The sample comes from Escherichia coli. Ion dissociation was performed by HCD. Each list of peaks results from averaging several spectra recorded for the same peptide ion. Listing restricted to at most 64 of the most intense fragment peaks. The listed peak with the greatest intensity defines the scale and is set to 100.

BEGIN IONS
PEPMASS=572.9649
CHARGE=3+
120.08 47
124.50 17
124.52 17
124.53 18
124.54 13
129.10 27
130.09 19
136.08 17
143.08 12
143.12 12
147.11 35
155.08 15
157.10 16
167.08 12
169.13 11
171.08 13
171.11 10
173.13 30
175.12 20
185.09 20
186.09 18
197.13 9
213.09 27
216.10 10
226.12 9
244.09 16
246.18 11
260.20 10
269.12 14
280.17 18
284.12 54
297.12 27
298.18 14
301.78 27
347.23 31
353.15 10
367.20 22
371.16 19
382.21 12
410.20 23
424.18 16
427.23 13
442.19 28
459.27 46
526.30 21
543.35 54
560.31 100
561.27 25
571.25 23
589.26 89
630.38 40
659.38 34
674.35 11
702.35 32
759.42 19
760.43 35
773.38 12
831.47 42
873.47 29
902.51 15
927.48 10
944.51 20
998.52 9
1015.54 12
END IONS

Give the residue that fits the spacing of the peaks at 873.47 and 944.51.
It works out to 71.04, which fits alanine (A) (residue mass 71.04).

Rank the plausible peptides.
PGESAFIAANESPVTVK [0.99]

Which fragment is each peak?
147.11 is y1 | 246.18 is y2 | 347.23 is y3 | 543.35 is y5 | 630.38 is y6 | 759.42 is y7 | 873.47 is y8 | 944.51 is y9 | 1015.54 is y10 | 155.08 is b2 | 284.12 is b3 | 371.16 is b4 | 442.19 is b5 | 589.26 is b6 | 702.35 is b7 | 773.38 is b8 | 129.10 is y1-H2O | 130.09 is y1-NH3 | 927.48 is y9-NH3 | 998.52 is y10-NH3 | 353.15 is b4-H2O | 424.18 is b5-H2O | 571.25 is b6-H2O | 561.27 is a6 | 674.35 is a7 | 143.08 is int(AA) | 157.10 is int(SP-CO) | 167.08 is int(SP-H2O) | 169.13 is int(PV-CO) | 185.09 is int(SP) | 186.09 is int(AN) | 197.13 is int(PV) | 216.10 is int(NE-CO) | 244.09 is int(NE) | 280.17 is int(PVT-H2O) | 298.18 is int(PVT) | 120.08 is immonium F

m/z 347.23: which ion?
m/z 347.23 is due to y3, that is, the last 3 residues (TVK), charge 1+.

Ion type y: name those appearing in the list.
y1, y2, y3, y5, y6, y7, y8, y9 and y10.